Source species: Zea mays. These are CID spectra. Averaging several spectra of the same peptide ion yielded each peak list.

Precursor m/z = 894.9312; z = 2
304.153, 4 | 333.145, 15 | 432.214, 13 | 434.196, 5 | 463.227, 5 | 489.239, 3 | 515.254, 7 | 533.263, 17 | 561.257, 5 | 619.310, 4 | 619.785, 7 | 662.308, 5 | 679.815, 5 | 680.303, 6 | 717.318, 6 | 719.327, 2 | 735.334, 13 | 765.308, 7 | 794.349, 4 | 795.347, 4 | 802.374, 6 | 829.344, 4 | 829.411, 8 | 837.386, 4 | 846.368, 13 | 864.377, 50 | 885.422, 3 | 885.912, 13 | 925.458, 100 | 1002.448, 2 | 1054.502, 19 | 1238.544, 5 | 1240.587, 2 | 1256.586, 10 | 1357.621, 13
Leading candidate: GQFVTW(+15.99)EPPQDAIER
P(correct): 99%
PTMs: oxidation on W6; Intensity explained: 82%; Bonds covered: 7 of 14; Order not shown by the fragments: G1-Q2, P8-I13, E14-R15
Matched peaks:
304.153, 4 y2 | 333.145, 15 b3 | 432.214, 13 b4 | 434.196, 5 unassigned | 463.227, 5 y8 2+ | 489.239, 3 unassigned | 515.254, 7 b5-H2O | 533.263, 17 b5 | 561.257, 5 unassigned | 619.310, 4 unassigned | 619.785, 7 y10-H2O 2+ | 662.308, 5 unassigned | 679.815, 5 unassigned | 680.303, 6 unassigned | 717.318, 6 b6-H2O | 719.327, 2 unassigned | 735.334, 13 b6 | 765.308, 7 unassigned | 794.349, 4 unassigned | 795.347, 4 unassigned | 802.374, 6 y13 2+ | 829.344, 4 unassigned | 829.411, 8 unassigned | 837.386, 4 unassigned | 846.368, 13 b7-H2O | 864.377, 50 b7 | 885.422, 3 unassigned | 885.912, 13 p-H2O 2+ | 925.458, 100 y8 | 1002.448, 2 unassigned | 1054.502, 19 y9 | 1238.544, 5 y10-H2O | 1240.587, 2 unassigned | 1256.586, 10 y10 | 1357.621, 13 y11